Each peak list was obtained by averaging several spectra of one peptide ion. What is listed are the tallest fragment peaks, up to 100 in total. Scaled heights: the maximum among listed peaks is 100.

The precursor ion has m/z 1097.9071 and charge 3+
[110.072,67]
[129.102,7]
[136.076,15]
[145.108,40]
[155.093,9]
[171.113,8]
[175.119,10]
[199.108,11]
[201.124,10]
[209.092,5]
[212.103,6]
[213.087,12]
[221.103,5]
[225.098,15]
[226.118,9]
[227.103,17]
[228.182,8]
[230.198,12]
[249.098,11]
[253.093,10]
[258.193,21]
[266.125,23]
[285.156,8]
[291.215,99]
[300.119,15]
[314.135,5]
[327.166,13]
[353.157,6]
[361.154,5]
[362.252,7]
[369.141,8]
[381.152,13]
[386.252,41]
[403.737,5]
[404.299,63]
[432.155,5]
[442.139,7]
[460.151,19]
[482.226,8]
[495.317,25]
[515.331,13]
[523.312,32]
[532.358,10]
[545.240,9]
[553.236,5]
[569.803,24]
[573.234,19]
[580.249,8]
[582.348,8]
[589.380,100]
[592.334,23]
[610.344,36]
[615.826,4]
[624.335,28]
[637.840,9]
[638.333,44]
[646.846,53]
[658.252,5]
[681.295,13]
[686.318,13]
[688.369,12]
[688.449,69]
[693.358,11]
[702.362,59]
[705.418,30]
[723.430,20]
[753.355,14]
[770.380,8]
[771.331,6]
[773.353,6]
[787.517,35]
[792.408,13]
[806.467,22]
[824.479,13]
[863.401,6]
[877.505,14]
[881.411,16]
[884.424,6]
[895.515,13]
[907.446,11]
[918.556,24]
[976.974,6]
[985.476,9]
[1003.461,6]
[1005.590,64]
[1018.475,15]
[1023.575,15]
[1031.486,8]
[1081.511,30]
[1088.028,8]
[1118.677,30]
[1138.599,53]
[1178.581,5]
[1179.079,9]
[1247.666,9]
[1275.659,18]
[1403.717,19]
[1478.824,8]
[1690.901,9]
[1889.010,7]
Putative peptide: [iTRAQ4plex]-IQHSITAQDHQPTPDSC[Carbamidomethyl]IISMVVGQLK[iTRAQ4plex] (confident)
Intensity explained: 78% | Residues whose order the peaks leave open: P12-T13, P14-D15, S16-I18
Ion assignments:
  589.38 y4
  291.22 y1
  688.45 y5
  110.07 imm H
  1005.59 y8
  404.30 y2
  702.36 b11²⁺
  1138.60 b9
  638.33 b10²⁺
  386.25 b2
  145.11 tag ion
  610.34 b4
  787.52 y6
  523.31 b3
  1118.68 y9
  705.42 b5-H2O
  495.32 a3
  918.56 y7
  569.80 b9²⁺
  266.13 internal-QH
  592.33 b4-H2O
  806.47 b6-H2O
  258.19 b1
  723.43 b5
  573.23 internal-PDSC[Carbamidomethyl]I
  1403.72 b11
  460.15 internal-PDSC[Carbamidomethyl]
  1275.66 b10
  1023.58 b8
  300.12 internal-PDS
  225.10 internal-HS
  877.51 b7-H2O
  381.15 internal-QDH
  515.33 y3-NH3
  686.32 internal-PDSC[Carbamidomethyl]II
  327.17 internal-QPT
  895.52 b7
  824.48 b6
  792.41 b13-H2O²⁺
  230.20 a1
  213.09 internal-PD
  199.11 internal-PT
  907.45 b15²⁺
  693.36 b11-H2O²⁺
  532.36 y3
  201.12 internal-SI
  253.09 internal-DH
  1690.90 y14
  1179.08 b20-NH3²⁺
  226.12 internal-QP
  1247.67 a10
  582.35 a4
  1478.82 y12
  285.16 internal-VGQ
  171.11 internal-PT-CO
  1889.01 y16
  353.16 internal-QHS
  1178.58 b20-H2O²⁺
  361.15 internal-SC[Carbamidomethyl]I
  658.25 internal-PTPDSC[Carbamidomethyl]
  403.74 b6-H2O²⁺
  314.14 internal-TPD

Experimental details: The biological source of the sample is Plasmodium falciparum. Frag. method: HCD.